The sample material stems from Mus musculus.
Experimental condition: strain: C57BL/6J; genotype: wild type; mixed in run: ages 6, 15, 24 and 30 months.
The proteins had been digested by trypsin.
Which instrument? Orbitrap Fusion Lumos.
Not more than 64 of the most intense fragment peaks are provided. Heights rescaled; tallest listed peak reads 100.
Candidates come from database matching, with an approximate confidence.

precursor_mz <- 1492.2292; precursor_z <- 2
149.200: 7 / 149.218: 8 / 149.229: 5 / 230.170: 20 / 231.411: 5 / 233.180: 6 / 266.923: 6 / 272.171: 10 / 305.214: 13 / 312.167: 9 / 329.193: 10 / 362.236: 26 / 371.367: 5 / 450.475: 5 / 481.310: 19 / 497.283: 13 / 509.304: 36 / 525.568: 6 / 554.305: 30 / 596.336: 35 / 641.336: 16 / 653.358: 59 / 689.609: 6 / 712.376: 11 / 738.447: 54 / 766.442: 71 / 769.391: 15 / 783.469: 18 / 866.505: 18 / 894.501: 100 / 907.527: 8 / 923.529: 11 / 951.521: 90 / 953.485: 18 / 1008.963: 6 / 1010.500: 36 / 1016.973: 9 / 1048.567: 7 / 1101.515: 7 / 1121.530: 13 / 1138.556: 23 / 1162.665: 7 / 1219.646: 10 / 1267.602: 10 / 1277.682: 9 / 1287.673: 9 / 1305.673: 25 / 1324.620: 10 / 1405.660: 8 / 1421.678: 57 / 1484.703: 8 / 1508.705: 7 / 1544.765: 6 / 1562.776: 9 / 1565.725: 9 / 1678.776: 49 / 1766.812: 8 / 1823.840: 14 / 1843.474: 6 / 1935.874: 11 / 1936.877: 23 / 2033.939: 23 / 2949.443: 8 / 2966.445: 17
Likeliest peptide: (+304.21)-GFSGLQGPP(+15.99)GSP(+15.99)GSPGEQGPSGASGPAGPR (likely, 70%)
Assignments:
  272.171 y2+
  305.214 tag ion
  312.167 y3-NH3+
  329.193 y3+
  362.236 b1+
  481.310 a2+
  497.283 y5+
  509.304 b2+
  554.305 y6+
  596.336 b3+
  641.336 y7+
  653.358 b4+
  712.376 y8+
  738.447 a5+
  766.442 b5+
  769.391 y9+
  866.505 a6+
  894.501 b6+
  923.529 a7+
  951.521 b7+
  953.485 y11+
  1010.500 y12+
  1016.973 y23++
  1048.567 b8+
  1121.530 y13-NH3+
  1138.556 y13+
  1267.602 y14+
  1277.682 a11+
  1287.673 b11-H2O+
  1305.673 b11+
  1324.620 y15+
  1421.678 y16+
  1508.705 y17+
  1544.765 b14-H2O+
  1562.776 b14+
  1565.725 y18+
  1678.776 y19+
  1935.874 y22+
  1936.877 y22+ M+1